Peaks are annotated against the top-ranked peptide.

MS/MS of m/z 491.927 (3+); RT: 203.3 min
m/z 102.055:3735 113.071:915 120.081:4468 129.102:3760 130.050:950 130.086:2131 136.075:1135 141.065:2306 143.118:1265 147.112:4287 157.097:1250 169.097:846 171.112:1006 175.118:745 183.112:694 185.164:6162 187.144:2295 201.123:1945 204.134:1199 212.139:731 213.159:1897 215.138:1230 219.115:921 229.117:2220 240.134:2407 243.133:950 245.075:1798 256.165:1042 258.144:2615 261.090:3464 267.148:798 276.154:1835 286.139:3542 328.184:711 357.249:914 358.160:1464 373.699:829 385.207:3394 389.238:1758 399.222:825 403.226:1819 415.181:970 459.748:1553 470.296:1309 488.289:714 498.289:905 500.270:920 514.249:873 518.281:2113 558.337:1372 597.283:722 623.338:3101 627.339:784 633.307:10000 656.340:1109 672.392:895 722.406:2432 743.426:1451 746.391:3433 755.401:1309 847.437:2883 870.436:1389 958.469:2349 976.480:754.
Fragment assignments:
imm. E 102.055
y(1)-H2O 129.102
y(1)-NH3 130.086
int GL-CO 143.118
y(1) 147.112
int GL 171.112
a(2) 185.164
int TL-CO 187.144
int ID-CO 201.123
b(2) 213.159
int TL 215.138
int ID 229.117
int LE 243.133
int DE 245.075
y(2)-H2O 258.144
y(2) 276.154
int IDG 286.139
b(3) 328.184
int LDE 358.160
y(6)++ 373.699
b(4) 385.207
y(3) 389.238
int IDGL 399.222
int DGLE 415.181
a(5) 470.296
b(5) 498.289
y(4)-H2O 500.270
y(4) 518.281
b(6) 627.339
y(5) 633.307
y(6) 746.391
y(7) 847.437
y(8)-H2O 958.469
y(8) 976.480
Peptide call: VIDGLETLDELEK
Probability correct: 0.99
Alternative assignments: none
Modifications: none; Cleavages seen: 11 of 12; Protein match: Peptidyl-prolyl cis-trans isomerase-like 3 (PPIL3, Q9H2H8); Organism: Homo sapiens

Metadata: Organism(s): Homo sapiens. Experimental condition: material: cell line; strain: 59M. The protease here was trypsin. Fragmentation used: HCD.